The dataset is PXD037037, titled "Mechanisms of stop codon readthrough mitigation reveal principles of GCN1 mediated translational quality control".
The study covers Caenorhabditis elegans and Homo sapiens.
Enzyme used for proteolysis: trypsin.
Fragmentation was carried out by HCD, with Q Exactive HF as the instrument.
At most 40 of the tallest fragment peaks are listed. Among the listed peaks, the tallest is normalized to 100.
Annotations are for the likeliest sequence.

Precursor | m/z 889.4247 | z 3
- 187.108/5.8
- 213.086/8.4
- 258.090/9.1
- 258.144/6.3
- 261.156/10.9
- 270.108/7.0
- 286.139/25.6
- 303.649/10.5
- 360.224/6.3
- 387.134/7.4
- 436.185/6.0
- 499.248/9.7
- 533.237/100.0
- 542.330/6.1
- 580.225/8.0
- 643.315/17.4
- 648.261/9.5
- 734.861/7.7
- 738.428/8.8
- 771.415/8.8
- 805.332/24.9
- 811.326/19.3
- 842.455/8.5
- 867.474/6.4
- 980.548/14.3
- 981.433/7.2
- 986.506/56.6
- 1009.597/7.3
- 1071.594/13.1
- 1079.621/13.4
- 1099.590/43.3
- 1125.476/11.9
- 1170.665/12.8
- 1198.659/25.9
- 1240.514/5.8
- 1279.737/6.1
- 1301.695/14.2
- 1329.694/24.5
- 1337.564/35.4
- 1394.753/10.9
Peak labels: y3 +C(cam)EK 436.185 | y4 +P 533.237 | y5 +D 648.261 | y6 +Y 811.326 | y8 +GI 981.433 | y10 +GS 1125.476 | y11 +D 1240.514 | y12 +P 1337.564 | b6 771.415 | b7 +A 842.455 | b9 +SG 986.506 | b10 +I 1099.590 | b11 +V 1198.659 | b12 +M 1329.694 | y2-18 258.144 | a10 1071.594 | a11 1170.665 | a12 1301.695 | internal PD 213.086 | internal PC(cam) 258.090 | internal PDG 270.108 | internal PC(cam)E 387.134
Matches: {"RVLEC(cam)LASGIVMPDGSGIYDPC(cam)EK": "99%"}
Modifications: carbamidomethylation on C5 and carbamidomethylation on C22
Molecular formula: C113H184N30O38S3
Theoretical neutral mass: 2665.2550 Da
Backbone bonds with an ion: 13 of 23
Protein: Interleukin enhancer-binding factor 3 (ILF3, Q12906)
Position in protein: 274-297
Organism: Homo sapiens
Observed mass: 2665.252 Da
Residues whose order the peaks leave open: R1-L6, S8-G9, G15-S16, G17-I18, C22-K24
Another precursor seems to contribute: GLDVDSLVIEHIQVNK (2+), giving y2 261.156 | b3 286.139 | y3 360.224 | y6 738.428 | y8 980.548 | y9 1079.621 | y11 1279.737 | y12 1394.753